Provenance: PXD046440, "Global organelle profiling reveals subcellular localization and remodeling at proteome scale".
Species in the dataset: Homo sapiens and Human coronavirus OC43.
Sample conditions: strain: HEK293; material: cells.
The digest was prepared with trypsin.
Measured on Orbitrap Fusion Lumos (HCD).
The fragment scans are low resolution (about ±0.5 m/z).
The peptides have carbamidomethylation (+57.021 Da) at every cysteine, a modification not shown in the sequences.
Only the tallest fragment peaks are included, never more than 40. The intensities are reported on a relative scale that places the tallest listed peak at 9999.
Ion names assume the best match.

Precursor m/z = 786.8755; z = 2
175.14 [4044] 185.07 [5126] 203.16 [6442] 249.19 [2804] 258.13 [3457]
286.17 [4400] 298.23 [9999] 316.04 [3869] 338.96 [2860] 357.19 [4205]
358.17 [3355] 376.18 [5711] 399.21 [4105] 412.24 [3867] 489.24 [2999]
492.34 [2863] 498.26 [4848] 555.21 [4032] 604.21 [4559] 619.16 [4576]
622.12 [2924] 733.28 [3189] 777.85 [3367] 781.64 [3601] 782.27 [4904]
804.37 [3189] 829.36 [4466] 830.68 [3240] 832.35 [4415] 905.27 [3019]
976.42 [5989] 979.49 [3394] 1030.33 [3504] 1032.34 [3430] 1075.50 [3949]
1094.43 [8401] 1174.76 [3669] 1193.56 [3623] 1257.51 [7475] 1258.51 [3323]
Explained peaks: 175.14 -> a(2), 185.07 -> b(2)-H2O, 203.16 -> b(2), 316.04 -> b(3), 376.18 -> y(3), 489.24 -> y(4), 604.21 -> y(5), 777.85 -> precursor-H2O++, 832.35 -> y(7), 979.49 -> y(8), 1094.43 -> y(9), 1257.51 -> y(10), 1258.51 -> y(10) 13C
Hits:
1) TTLYDM[Oxidation]DIDITQK: near certain
Molecular formula: C67H109N15O26S
Calculated monoisotopic mass: 1571.7389 Da
Backbone bonds with an ion: 8 of 12
From protein: WD repeat-containing protein 62 (WDR62, O43379)
Taxon: Homo sapiens
Observed mass: 1571.736 Da
Order not fixed by the main ion series: D7-I8, T11-K13